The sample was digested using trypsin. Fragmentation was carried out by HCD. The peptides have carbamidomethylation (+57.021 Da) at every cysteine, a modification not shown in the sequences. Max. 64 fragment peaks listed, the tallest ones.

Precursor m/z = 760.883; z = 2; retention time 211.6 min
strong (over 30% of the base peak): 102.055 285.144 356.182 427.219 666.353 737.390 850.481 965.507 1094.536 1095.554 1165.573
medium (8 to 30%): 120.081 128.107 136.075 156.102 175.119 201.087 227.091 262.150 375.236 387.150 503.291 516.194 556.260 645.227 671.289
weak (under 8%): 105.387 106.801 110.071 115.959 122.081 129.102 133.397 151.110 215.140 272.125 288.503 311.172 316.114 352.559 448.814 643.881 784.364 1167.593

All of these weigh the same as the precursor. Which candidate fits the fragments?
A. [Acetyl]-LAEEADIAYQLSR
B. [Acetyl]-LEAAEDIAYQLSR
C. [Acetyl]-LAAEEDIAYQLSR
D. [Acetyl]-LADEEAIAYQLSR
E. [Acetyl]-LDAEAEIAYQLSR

Best fit: B
Compare the matched b and y ions: 14 for A, 17 for B, 14 for C, 10 for D and 10 for E.

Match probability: 0.99
Explained peaks:
102.055 → imm(E)
128.107 → a1
136.075 → imm(Y)
156.102 → b1
175.119 → y1
201.087 → int(EA)
262.150 → y2
272.125 → int(EAA)
285.144 → b2
316.114 → int(AED)
356.182 → b3
375.236 → y3
387.150 → int(AAED)
427.219 → b4
503.291 → y4
556.260 → b5
666.353 → y5
671.289 → b6
737.390 → y6
784.364 → b7
850.481 → y7
965.507 → y8
1094.536 → y9
1165.573 → y10